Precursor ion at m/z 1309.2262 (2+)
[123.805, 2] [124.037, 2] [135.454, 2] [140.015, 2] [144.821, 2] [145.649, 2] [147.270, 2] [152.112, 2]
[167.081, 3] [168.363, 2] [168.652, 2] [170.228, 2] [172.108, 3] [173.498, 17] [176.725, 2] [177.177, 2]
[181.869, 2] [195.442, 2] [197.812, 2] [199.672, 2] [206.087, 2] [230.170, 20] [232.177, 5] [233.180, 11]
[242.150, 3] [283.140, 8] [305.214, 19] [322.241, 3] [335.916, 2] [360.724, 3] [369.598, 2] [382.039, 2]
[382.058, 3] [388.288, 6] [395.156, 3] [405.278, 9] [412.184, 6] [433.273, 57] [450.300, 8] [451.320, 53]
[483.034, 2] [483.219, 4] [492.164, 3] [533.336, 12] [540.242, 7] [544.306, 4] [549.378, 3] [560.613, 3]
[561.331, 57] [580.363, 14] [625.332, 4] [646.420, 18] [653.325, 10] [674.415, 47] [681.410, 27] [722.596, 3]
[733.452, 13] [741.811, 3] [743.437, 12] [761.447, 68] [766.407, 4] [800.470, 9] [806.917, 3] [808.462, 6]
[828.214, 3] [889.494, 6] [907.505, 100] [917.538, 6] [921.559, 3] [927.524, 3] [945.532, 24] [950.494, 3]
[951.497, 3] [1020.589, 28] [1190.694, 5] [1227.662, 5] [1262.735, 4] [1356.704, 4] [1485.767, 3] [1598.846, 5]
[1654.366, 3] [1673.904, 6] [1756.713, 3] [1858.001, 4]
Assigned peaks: internal-QL = 242.150, internal-PGQ = 283.140, whole tag = 305.214, a1 = 405.278, internal-PGQE = 412.184, b1 = 433.273, y1 = 451.320, internal-PGQEA = 483.219, a2 = 533.336, internal-PGQEAG = 540.242, b2-17 = 544.306, b2 = 561.331, y2 = 580.363, a3 = 646.420, b3 = 674.415, y3 = 681.410, a4 = 733.452, b4-18 = 743.437, b4 = 761.447, y5-18 = 889.494, y5 = 907.505, a6 = 917.538, b6-18 = 927.524, b6 = 945.532, y6 = 1020.589, y8 = 1190.694, b9 = 1227.662, b10 = 1356.704
Potential peptides:
1. (+304.21)-QQLSPSPGQEAGILPETEK(+304.21) | confident
Mods: a TMTpro tag on the N-terminus and a TMTpro tag on K19; Formula: C102[13C]14H191N25[15N]4O38; Calculated mass: 2616.4256 Da; Error: +4.7 ppm; Bonds covered: 13 of 18; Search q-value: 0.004; From protein: Cytoplasmic polyadenylation element binding protein 4 (Cpeb4, A0A0G2K3Y6); Location: 94-112; Protein's organism: Rattus norvegicus; Precursor neutral mass: 2616.438 Da

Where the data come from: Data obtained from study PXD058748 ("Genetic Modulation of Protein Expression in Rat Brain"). This one is from Rattus norvegicus. Experimental condition: material: whole brain. Digestion enzyme: trypsin. The instrument in this experiment was Orbitrap Fusion; ions were fragmented by HCD.